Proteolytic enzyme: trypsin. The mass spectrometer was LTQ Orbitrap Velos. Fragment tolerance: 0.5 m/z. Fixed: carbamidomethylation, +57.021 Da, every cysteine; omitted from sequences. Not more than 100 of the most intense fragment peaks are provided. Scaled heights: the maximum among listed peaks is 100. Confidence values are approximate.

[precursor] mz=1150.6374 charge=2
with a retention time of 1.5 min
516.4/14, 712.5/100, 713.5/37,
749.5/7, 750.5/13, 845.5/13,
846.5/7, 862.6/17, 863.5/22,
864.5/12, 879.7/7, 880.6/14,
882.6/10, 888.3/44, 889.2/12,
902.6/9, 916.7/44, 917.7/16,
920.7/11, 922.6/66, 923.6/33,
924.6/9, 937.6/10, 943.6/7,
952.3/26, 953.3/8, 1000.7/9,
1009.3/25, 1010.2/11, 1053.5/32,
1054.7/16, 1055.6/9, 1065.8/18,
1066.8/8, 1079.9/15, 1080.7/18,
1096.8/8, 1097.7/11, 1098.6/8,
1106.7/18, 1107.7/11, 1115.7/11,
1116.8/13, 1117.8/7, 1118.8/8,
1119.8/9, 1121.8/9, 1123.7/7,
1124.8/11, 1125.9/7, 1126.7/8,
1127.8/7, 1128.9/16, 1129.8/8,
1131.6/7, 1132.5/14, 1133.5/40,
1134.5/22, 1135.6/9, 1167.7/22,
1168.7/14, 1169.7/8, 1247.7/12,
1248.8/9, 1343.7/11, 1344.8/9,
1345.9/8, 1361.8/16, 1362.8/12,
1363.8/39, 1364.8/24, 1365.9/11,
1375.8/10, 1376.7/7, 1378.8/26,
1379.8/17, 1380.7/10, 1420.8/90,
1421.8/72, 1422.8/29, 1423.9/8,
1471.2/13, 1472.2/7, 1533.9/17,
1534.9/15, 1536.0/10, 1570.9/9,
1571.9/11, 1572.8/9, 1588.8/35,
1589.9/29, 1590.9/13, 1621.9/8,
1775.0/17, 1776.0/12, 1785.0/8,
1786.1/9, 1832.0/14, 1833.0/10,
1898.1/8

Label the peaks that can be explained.
* 516.4 = y(4)
* 712.5 = y(6) +PV
* 922.6 = y(8) +PI
* 1053.5 = y(9) +M
* 1167.7 = y(10) +N
* 1363.8 = y(12) +PV
* 1420.8 = y(13) +G
* 1533.9 = y(14) +L
* 1775.0 = y(17) +PGS
* 888.3 = y(17)(2+)
* 1832.0 = y(18) +G
* 916.7 = y(18)(2+)
* 952.3 = y(19)(2+) +A
* 1009.3 = y(20)(2+) +N
* 1065.8 = y(21)(2+) +I
* 880.6 = b(10)
* 937.6 = b(11) +G
* 1247.7 = b(14) +PVN
* 1378.8 = b(15) +M
* 1588.8 = b(17) +PI
* 1785.0 = b(19) +PV
* 1898.1 = b(20) +I
* 749.5 = b(9)-H2O
* 862.6 = b(10)-H2O
* 863.5 = b(10)-NH3
* 1361.8 = b(15)-NH3
* 1570.9 = b(17)-H2O
* 1571.9 = b(17)-NH3
* 713.5 = y(6)+i
* 864.5 = b(10)-NH3+i
* 923.6 = y(8)+i
* 1168.7 = y(10)+i
* 1362.8 = b(15)-NH3+i
* 1364.8 = y(12)+i
* 1379.8 = b(15)+i
* 1421.8 = y(13)+i
* 1534.9 = y(14)+i
* 1572.8 = b(17)-NH3+i
* 1589.9 = b(17)+i
* 1776.0 = y(17)+i
* 1786.1 = b(19)+i
* 1833.0 = y(18)+i

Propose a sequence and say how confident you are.
AVINAGPGSLGPVNMPIPVIIDR, probability 99%

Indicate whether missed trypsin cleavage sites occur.
None.

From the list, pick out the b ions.
b10, b11, b14, b15, b17, b19 and b20.

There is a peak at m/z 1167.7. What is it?
m/z 1167.7: y(10), the last 10 residues (NMPIPVIIDR), charge 1+.

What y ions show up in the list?
y4, y6, y8, y9, y10, y12, y13, y14, y17, y18, y19, y20 and y21.